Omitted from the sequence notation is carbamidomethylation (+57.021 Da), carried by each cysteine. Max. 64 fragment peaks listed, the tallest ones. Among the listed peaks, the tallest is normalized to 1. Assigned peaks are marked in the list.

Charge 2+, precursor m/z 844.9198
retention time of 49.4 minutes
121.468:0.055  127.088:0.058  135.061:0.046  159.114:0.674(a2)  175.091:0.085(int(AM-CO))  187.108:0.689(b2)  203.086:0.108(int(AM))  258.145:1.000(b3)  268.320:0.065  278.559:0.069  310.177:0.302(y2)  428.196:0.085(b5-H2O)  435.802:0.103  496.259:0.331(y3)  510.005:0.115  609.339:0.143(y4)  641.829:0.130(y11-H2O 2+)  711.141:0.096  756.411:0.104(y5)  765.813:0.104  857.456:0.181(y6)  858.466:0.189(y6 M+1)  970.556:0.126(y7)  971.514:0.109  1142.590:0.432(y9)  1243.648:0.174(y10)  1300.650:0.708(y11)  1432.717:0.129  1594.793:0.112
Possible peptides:
#1 SVAMGTGDITFLWYK (0.99)
Modified residues: none
Precursor mass error: -1.7 ppm
Intensity explained: 84%
From protein: Fc receptor-like protein 1 (FCRL1, Q96LA6)
Residues: 135-149
Species: Homo sapiens
Measured neutral mass: 1687.825 Da
Residues whose order the peaks leave open: S1-V2, G7-D8, Y14-K15

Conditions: The sample analysed here came from Homo sapiens. Precursor fragmentation: HCD.